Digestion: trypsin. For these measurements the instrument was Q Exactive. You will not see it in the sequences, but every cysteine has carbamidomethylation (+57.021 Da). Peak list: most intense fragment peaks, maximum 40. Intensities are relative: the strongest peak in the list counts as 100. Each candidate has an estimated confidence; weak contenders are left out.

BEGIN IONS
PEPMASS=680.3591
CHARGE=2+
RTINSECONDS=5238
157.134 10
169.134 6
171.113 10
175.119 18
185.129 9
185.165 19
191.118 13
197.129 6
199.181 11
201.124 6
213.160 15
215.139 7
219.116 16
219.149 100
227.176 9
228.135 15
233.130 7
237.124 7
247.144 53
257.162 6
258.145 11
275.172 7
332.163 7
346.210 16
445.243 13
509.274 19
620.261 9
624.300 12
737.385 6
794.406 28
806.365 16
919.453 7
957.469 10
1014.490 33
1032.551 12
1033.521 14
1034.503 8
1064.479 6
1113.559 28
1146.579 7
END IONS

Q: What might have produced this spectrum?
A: FVVGYGLDYAQK
Posterior probability: 99%

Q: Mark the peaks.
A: 171.113 [internal GL]; 219.149 [a2]; 247.144 [b2]; 257.162 [y2-H2O]; 258.145 [y2-NH3]; 275.172 [y2]; 346.210 [b3]; 509.274 [y4]; 624.300 [y5]; 737.385 [y6]; 794.406 [y7]; 957.469 [y8]; 1014.490 [b9]; 1113.559 [y10]